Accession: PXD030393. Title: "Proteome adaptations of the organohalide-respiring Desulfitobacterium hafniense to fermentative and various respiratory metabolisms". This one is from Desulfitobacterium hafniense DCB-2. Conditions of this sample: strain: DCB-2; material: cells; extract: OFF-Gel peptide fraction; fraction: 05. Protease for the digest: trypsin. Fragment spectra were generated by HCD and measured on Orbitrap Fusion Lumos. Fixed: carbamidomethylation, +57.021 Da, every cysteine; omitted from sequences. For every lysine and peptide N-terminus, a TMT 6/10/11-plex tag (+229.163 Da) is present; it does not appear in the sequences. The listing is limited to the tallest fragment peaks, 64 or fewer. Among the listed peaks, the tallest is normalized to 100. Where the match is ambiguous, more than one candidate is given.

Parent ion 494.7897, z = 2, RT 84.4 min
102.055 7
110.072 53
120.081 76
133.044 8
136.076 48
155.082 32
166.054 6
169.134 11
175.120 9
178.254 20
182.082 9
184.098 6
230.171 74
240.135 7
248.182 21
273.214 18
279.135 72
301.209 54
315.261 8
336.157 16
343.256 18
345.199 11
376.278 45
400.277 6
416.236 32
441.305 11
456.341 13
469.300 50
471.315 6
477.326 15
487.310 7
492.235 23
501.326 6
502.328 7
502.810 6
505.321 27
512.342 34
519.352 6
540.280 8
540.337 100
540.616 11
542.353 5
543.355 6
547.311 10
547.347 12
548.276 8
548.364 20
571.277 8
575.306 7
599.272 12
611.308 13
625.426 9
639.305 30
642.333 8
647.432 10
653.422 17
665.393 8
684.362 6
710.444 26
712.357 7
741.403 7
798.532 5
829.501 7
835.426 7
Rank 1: APAAIGPY (confident)
Modifications: only the fixed ones | Monoisotopic mass: 987.5592 Da | Error: +5.7 ppm | Bonds covered: 6 of 7 | Source protein: Endoribonuclease L-PSP (Dhaf_1323, B8G261) | Protein positions: 11-18 | Organism: Desulfitobacterium hafniense | Precursor neutral mass: 987.565 Da | Termini: one end was not made by the enzyme | Order taken from the database: P2-A3
Identified fragments: imm. Y at 136.08; y1 at 182.08; cleaved tag at 230.17; int(PAA) at 240.14; a1 at 273.21; y2 at 279.14; b1 at 301.21; y3 at 336.16; a3 at 441.31; b3 at 469.30; a4 at 512.34; b4 at 540.34; a5 at 625.43; b5 at 653.42; b6 at 710.44